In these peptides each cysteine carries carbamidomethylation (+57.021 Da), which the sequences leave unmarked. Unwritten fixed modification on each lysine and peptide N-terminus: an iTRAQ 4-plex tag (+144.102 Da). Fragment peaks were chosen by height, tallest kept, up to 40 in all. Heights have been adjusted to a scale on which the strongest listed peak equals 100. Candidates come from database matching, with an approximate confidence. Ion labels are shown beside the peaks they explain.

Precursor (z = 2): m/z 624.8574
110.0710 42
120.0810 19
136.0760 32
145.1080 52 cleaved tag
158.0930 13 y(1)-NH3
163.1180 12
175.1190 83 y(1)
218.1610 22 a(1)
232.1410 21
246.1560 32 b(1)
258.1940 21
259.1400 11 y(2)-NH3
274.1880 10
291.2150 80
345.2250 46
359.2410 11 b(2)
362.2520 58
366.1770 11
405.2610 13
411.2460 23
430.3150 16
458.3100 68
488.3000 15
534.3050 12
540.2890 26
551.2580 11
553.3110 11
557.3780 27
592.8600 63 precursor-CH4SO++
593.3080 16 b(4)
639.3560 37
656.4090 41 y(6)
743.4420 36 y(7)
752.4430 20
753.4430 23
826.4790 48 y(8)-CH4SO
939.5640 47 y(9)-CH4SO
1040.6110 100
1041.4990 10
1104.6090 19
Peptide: TLM[+15.9949]SPLGITR - 99%
Mass error: -2.2 ppm | Explained intensity: 38% | Cleavages seen: 5 of 9 | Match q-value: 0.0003 | Observed mass: 1247.700 Da | Residues whose order the peaks leave open: P5-T9

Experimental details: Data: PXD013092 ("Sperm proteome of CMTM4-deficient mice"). Species: Mus musculus. The protease used was trypsin. The spectra were recorded on Q Exactive.